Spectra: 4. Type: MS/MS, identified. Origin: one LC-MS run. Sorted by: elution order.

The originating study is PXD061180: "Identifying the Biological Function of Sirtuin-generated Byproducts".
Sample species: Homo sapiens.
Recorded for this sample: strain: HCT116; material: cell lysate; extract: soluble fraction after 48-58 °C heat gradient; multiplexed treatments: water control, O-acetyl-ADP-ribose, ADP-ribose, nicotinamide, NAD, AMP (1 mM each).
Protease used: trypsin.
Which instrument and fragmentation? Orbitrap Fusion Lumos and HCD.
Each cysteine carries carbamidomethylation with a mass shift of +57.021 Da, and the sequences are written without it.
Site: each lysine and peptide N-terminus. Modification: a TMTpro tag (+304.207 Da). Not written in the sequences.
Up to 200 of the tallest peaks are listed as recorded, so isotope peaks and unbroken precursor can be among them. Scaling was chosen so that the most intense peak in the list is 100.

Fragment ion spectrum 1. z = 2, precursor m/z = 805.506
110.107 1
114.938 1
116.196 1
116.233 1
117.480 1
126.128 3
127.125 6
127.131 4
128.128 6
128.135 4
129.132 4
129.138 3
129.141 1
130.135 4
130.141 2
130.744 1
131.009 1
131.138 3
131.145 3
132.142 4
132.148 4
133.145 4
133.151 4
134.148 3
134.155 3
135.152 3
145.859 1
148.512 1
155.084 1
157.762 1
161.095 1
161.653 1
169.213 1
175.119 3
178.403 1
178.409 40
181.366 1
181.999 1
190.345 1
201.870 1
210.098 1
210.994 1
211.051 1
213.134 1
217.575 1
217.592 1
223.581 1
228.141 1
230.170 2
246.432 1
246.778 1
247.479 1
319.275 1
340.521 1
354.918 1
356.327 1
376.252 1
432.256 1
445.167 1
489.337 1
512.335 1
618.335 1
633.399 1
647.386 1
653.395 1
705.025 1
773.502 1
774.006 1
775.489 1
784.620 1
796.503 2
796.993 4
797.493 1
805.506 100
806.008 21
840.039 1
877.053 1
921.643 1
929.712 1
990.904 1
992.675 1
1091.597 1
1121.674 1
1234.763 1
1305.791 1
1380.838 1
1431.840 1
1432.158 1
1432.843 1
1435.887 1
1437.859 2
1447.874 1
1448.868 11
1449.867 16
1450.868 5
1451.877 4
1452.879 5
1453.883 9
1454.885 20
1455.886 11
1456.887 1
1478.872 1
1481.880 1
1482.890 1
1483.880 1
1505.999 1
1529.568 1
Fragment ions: 175.119: y1; 432.256: y4; 618.335: y5; 1121.674: y7; 1234.763: y8; 376.252: b1; 489.337: b2; 921.643: b3; 992.675: b4; 633.399: b6^2; 1435.887: b8; 796.503: prec-H2O^2; 796.993: prec-NH3^2; 805.506: prec^2; 126.128: tag reporter; 127.125: tag reporter; 127.131: tag reporter; 128.128: tag reporter; 128.135: tag reporter; 129.132: tag reporter; 129.138: tag reporter; 129.141: tag reporter; 130.135: tag reporter; 130.141: tag reporter; 131.138: tag reporter; 131.145: tag reporter; 132.142: tag reporter; 132.148: tag reporter; 133.145: tag reporter; 133.151: tag reporter; 134.148: tag reporter; 134.155: tag reporter; 135.152: tag reporter; 797.493: prec-NH3^2 iso1; 806.008: prec^2 iso1
Ranking:
1) ALKAWSVAR (fairly high, 90%)
Matched intensity: 55%; Bond coverage: 7 of 8; Species: Bos taurus

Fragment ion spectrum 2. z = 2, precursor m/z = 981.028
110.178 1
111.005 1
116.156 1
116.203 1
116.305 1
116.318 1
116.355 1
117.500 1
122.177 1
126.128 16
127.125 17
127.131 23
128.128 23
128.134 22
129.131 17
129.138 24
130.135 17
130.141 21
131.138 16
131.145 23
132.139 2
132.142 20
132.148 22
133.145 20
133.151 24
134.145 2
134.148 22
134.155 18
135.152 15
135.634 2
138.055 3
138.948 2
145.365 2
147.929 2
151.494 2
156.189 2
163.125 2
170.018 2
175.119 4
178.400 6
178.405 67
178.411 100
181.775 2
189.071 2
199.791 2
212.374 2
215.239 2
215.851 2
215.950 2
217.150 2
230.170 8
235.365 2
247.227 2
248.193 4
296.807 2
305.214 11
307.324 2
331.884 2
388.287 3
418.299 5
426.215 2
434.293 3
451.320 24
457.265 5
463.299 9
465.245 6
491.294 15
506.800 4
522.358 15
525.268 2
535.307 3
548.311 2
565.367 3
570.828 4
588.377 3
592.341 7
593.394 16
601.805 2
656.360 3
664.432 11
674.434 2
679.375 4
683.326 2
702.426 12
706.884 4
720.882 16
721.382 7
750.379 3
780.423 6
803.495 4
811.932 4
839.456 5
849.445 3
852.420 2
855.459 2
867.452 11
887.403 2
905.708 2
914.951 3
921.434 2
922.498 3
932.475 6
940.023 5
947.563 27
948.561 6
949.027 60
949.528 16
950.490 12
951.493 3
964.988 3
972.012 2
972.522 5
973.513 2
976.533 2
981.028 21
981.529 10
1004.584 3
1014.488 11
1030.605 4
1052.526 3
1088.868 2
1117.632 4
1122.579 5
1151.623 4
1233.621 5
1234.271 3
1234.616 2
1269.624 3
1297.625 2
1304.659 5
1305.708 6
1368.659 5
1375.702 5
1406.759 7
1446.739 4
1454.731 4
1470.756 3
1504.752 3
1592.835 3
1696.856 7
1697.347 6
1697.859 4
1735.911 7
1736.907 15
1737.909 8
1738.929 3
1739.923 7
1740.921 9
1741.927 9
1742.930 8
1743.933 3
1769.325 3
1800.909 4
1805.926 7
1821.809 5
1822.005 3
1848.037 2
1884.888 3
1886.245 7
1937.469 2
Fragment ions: 451.320: y1; 522.358: y2; 593.394: y3; 664.432: y4; 947.563: y6; 1470.756: y11; 491.294: b1; 592.341: b2; 679.375: b3; 780.423: b4; 867.452: b5; 1014.488: b6; 1297.625: b8; 1368.659: b9; 434.293: y1-NH3; 1030.605: y7-CH4SO; 1117.632: y8-CH4SO; 1305.708: y10-CH4SO; 1406.759: y11-CH4SO; 849.445: b5-H2O; 950.490: b6-CH4SO; 1233.621: b8-CH4SO; 1304.659: b9-CH4SO; 1375.702: b10-CH4SO; 1446.739: b11-CH4SO; 463.299: a1; 839.456: a5; 1269.624: a8; 949.027: prec-CH4SO^2; 972.012: prec-H2O^2; 981.028: prec^2; 426.215: int(PWAA); 305.214: intact tag; 126.128: tag reporter; 127.125: tag reporter; 127.131: tag reporter; 128.128: tag reporter; 128.134: tag reporter; 129.131: tag reporter; 129.138: tag reporter; 130.135: tag reporter; 130.141: tag reporter; 131.138: tag reporter; 131.145: tag reporter; 132.139: tag reporter; 132.142: tag reporter; 132.148: tag reporter; 133.145: tag reporter; 133.151: tag reporter; 134.145: tag reporter; 134.148: tag reporter; 134.155: tag reporter; 135.152: tag reporter; 948.561: y6 iso1; 949.528: prec-CH4SO^2 iso1; 951.493: b6-CH4SO iso1; 972.522: prec-H2O^2 iso1; 981.529: prec^2 iso1; 1234.616: b8-CH4SO iso1
Ranking:
1) WTSTSM(ox)PWAAAK (high, 99%)
Matched intensity: 58%; Bond coverage: 10 of 11; Species: Homo sapiens

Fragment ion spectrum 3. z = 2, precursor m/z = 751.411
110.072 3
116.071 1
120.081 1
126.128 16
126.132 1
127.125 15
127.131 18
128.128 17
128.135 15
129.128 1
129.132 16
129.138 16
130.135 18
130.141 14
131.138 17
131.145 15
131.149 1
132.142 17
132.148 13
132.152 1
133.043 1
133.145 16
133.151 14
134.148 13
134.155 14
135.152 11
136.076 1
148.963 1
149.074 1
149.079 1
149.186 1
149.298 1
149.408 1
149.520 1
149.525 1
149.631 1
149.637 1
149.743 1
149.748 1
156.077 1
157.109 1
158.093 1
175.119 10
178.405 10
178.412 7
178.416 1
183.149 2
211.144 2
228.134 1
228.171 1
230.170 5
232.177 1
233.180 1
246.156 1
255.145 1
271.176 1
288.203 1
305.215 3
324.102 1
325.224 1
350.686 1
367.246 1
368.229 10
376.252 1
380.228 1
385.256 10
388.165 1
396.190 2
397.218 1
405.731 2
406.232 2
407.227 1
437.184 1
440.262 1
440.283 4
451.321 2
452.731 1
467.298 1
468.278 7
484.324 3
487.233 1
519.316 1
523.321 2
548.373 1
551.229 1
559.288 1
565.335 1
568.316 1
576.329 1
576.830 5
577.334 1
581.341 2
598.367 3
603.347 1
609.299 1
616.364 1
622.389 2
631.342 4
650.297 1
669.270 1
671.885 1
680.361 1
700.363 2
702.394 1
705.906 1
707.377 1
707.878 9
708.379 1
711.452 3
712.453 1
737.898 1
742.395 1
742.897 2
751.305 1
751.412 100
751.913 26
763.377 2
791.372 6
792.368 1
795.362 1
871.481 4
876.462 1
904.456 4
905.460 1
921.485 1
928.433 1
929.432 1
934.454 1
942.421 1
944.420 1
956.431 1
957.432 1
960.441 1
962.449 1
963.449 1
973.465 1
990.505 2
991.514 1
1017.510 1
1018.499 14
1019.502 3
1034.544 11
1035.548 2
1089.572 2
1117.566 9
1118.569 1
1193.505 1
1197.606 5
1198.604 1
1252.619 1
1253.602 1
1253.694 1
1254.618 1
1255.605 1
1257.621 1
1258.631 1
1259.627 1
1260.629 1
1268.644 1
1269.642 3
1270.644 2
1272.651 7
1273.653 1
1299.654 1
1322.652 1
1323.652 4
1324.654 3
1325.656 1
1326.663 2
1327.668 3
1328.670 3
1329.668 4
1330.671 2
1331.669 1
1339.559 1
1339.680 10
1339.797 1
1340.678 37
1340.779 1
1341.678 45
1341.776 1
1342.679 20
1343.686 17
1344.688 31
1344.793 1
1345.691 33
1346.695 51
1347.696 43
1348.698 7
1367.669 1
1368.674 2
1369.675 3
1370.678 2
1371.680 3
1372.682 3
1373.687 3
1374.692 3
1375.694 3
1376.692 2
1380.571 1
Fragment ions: 175.119: y1; 288.203: y2; 385.256: y3; 484.324: y4; 598.367: y5; 711.452: y6; 871.481: y7; 1034.544: y8; 468.278: b1; 631.342: b2; 791.372: b3; 904.456: b4; 1018.499: b5; 1117.566: b6; 157.109: y1-H2O; 158.093: y1-NH3; 271.176: y2-NH3; 367.246: y3-H2O; 368.229: y3-NH3; 467.298: y4-NH3; 581.341: y5-NH3; 1017.510: y8-NH3; 440.283: a1; 603.347: a2; 763.377: a3; 876.462: a4; 990.505: a5; 1089.572: a6; 742.897: prec-NH3^2; 751.412: prec^2; 388.165: int(CLN); 437.184: int(YCL); 487.233: int(CLNV); 551.229: int(YCLN); 133.043: imm C(cam); 136.076: imm Y; 305.215: intact tag; 126.128: tag reporter; 126.132: tag reporter; 127.125: tag reporter; 127.131: tag reporter; 128.128: tag reporter; 128.135: tag reporter; 129.128: tag reporter; 129.132: tag reporter; 129.138: tag reporter; 130.135: tag reporter; 130.141: tag reporter; 131.138: tag reporter; 131.145: tag reporter; 131.149: tag reporter; 132.142: tag reporter; 132.148: tag reporter; 132.152: tag reporter; 133.145: tag reporter; 133.151: tag reporter; 134.148: tag reporter; 134.155: tag reporter; 135.152: tag reporter; 712.453: y6 iso1; 751.913: prec^2 iso1; 792.368: b3 iso1; 905.460: b4 iso1; 991.514: a5 iso1; 1019.502: b5 iso1; 1035.548: y8 iso1; 1118.569: b6 iso1
Ranking:
1) YYCLNVPLR (high, 99%)
Matched intensity: 53%; Bond coverage: 8 of 8; Species: Homo sapiens

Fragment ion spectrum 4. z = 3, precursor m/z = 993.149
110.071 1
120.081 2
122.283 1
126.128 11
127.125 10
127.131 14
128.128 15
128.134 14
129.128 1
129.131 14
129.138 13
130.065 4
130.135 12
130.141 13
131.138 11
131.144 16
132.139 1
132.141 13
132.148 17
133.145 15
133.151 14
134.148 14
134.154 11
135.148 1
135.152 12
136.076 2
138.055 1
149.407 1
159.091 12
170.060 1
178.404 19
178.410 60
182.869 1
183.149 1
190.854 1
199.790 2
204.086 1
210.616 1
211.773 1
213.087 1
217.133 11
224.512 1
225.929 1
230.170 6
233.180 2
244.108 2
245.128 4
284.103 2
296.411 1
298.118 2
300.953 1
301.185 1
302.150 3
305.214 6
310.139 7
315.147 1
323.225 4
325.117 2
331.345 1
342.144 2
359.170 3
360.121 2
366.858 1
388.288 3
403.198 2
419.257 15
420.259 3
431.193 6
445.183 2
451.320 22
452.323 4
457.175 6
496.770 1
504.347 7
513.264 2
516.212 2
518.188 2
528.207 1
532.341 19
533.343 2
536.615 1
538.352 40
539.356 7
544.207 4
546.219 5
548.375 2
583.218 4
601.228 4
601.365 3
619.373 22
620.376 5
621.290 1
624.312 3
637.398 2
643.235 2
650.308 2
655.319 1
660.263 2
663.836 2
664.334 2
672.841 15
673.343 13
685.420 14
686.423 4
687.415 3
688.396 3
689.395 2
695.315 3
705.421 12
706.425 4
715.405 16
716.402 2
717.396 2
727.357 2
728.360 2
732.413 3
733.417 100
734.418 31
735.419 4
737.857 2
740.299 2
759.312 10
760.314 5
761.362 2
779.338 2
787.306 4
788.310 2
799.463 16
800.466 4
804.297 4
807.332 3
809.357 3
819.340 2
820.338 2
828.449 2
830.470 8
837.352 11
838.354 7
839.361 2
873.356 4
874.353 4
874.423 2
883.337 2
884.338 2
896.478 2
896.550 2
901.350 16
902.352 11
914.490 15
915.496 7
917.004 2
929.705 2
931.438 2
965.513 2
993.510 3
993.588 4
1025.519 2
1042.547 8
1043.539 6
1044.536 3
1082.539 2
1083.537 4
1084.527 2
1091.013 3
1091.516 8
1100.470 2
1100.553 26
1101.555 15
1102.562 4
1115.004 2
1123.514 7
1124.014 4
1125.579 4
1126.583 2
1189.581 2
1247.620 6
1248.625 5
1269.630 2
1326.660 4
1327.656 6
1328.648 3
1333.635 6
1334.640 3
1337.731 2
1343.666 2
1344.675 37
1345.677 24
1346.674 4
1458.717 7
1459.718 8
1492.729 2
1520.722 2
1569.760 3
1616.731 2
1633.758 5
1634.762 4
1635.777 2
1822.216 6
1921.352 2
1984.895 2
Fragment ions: 451.320: y1; 538.352: y2; 685.420: y3; 799.463: y4; 914.490: y5; 1100.553: y7; 1247.620: y8; 624.312: y8^2; 1344.675: y9; 672.841: y9^2; 1458.717: y10; 419.257: b1; 532.341: b2; 619.373: b3; 733.417: b4; 830.470: b5; 1042.547: b7; 1189.581: b8; 1333.635: b10; 1633.758: b12; 896.478: y5-H2O; 513.264: y6-H2O^2; 1082.539: y7-H2O; 1083.537: y7-NH3; 1326.660: y9-H2O; 1327.656: y9-NH3; 663.836: y9-H2O^2; 664.334: y9-NH3^2; 601.365: b3-H2O; 715.405: b4-H2O; 1025.519: b7-NH3; 1125.579: b8-CH4SO; 1569.760: b12-CH4SO; 1616.731: b12-NH3; 504.347: a2; 705.421: a4; 213.087: int(PD); 217.133: int(PF-CO); 244.108: int(GW); 245.128: int(PF); 302.150: int(PFG); 310.139: int(PPD); 359.170: int(NPF); 360.121: int(PDM(ox)); 431.193: int(PFGE); 445.183: int(SGWN); 457.175: int(PPDM(ox)); 544.207: int(PPDM(ox)S); 546.219: int(PFGED); 601.228: int(PPDM(ox)SG); 660.263: int(PFGEDN); 120.081: imm F; 159.091: imm W; 305.214: intact tag; 126.128: tag reporter; 127.125: tag reporter; 127.131: tag reporter; 128.128: tag reporter; 128.134: tag reporter; 129.128: tag reporter; 129.131: tag reporter; 129.138: tag reporter; 130.135: tag reporter; 130.141: tag reporter; 131.138: tag reporter; 131.144: tag reporter; 132.139: tag reporter; 132.141: tag reporter; 132.148: tag reporter; 133.145: tag reporter; 133.151: tag reporter; 134.148: tag reporter; 134.154: tag reporter; 135.148: tag reporter; 135.152: tag reporter; 420.259: b1 iso1; 452.323: y1 iso1; 533.343: b2 iso1; 539.356: y2 iso1; 620.376: b3 iso1; 673.343: y9^2 iso1; 686.423: y3 iso1; 706.425: a4 iso1; 716.402: b4-H2O iso1; 734.418: b4 iso1; 735.419: b4 iso2; 800.466: y4 iso1; 915.496: y5 iso1; 1101.555: y7 iso1; 1102.562: y7 iso2; 1126.583: b8-CH4SO iso1; 1248.625: y8 iso1; 1328.648: y9-NH3 iso1; 1334.640: b10 iso1; 1345.677: y9 iso1; 1346.674: y9 iso2; 1459.718: y10 iso1; 1634.762: b12 iso1; 1635.777: b12 iso2
Ranking:
1) NISNPPDM(ox)SGWNPFGEDNFSK (high, 99%)
Matched intensity: 73%; Bond coverage: 17 of 20; Species: Homo sapiens